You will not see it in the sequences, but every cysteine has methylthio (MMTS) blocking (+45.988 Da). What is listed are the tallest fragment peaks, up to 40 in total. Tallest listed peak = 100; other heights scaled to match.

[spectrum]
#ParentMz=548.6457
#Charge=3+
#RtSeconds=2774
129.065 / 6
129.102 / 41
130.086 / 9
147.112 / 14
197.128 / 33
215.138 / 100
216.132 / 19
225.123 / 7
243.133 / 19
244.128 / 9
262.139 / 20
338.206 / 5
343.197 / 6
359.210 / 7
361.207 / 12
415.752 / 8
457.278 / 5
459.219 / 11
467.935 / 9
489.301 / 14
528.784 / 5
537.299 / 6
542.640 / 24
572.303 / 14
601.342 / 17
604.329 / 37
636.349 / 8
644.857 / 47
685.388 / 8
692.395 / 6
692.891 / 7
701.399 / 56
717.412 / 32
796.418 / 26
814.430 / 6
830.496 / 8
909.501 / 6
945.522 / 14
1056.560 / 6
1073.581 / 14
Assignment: EILSKQDLLDKVDK 75%; or ELLSKQDLLDKVDK 25%
The sequence fits with Ile and with Leu.
Measured neutral mass: 1642.915 Da
Ion assignments (top candidate): 147.112: y1, 262.139: y2, 361.207: y3, 489.301: y4, 604.329: y5, 717.412: y6, 359.210: y6²⁺, 830.496: y7, 415.752: y7²⁺, 945.522: y8, 1073.581: y9, 537.299: y9²⁺, 601.342: y10²⁺, 644.857: y11²⁺, 701.399: y12²⁺, 467.935: y12³⁺, 243.133: b2, 814.430: b7, 129.102: y1-H2O, 130.086: y1-NH3, 244.128: y2-H2O, 343.197: y3-H2O, 1056.560: y9-NH3, 528.784: y9-NH3²⁺, 636.349: y11-NH3²⁺, 692.395: y12-H2O²⁺, 692.891: y12-NH3²⁺, 225.123: b2-H2O, 338.206: b3-H2O, 796.418: b7-H2O, 909.501: b8-H2O, 215.138: a2, 542.640: prec-H2O³⁺, 216.132: internal SK, 457.278: internal LSKQ, 459.219: internal SKQD

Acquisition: Peptides were produced with trypsin as the protease. Precursors were fragmented using HCD.